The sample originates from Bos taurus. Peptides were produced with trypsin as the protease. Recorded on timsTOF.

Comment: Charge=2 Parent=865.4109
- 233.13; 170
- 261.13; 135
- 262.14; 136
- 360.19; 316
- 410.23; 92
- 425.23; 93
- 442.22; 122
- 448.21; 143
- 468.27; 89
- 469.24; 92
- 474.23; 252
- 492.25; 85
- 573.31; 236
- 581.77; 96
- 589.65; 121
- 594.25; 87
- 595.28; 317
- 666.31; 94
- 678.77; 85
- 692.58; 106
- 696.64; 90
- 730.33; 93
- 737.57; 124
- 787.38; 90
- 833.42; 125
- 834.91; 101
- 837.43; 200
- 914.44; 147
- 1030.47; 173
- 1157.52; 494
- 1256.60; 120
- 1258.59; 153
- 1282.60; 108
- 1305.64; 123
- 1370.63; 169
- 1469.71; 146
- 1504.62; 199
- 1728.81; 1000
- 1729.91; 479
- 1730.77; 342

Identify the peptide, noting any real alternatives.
{"M(ox)IVNVQDFTAFWDK": "99%"}

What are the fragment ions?
ion	m/z
y2	262.14
y3	448.21
y4	595.28
y5	666.31
y7	914.44
y9	1157.52
y10	1256.60
y11	1370.63
y12	1469.71
b2	261.13
b3	360.19
b4	474.23
b5	573.31
b11	1282.60
a2	233.13
precursor-CH4SO 2+	833.42